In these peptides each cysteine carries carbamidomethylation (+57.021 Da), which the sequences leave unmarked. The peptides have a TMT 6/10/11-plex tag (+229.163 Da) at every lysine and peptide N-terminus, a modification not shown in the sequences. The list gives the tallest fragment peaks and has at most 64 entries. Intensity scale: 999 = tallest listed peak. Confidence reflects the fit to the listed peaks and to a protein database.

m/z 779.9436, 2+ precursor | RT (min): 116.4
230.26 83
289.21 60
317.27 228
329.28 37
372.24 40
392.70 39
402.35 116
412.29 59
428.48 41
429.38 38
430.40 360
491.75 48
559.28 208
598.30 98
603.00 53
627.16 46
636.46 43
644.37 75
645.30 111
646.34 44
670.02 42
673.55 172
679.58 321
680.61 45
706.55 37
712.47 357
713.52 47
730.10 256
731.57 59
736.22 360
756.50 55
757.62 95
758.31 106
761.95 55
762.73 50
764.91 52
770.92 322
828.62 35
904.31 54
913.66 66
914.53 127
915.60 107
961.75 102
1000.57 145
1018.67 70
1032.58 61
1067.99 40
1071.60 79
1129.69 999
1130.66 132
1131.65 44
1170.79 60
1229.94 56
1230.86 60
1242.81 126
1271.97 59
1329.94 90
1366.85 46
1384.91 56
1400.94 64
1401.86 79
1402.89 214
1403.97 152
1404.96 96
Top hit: SLPAWSEAVTLR (prob. 99%)
Precursor error: +0.6 ppm | Share of listed intensity explained: 45% | Bond coverage: 8 of 11 | Source protein: Uncharacterized protein (PAPYR_7889, A0ABQ8UIX3) | Protein positions: 504-515 | Measured neutral mass: 1557.873 Da | Residues whose order the peaks leave open: W5-E7, T10-L11
Peak assignments: y5 559.28, y8 961.75, y9 1032.58, y10 1129.69, y11 1242.81, b1 317.27, b2 430.40, b4 598.30, b7 1000.57, b8 1071.60, b9 1170.79, b11 1384.91, y3-NH3 372.24, b2-H2O 412.29, b11-H2O 1366.85, a1 289.21, a2 402.35, a5 756.50, precursor-H2O^2+ 770.92, y10 isotope 1130.66

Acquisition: The sample was obtained from Paratrimastix pyriformis. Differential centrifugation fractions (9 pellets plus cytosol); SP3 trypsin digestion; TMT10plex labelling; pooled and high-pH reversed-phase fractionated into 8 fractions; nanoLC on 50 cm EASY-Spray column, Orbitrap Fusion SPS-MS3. Experimental condition: material: cells; tmt channels: differential centrifugation subcellular fractions (LOPIT). The digestion used trypsin. Which instrument and fragmentation? Orbitrap Fusion and CID. Fragment tolerance: 0.5 m/z.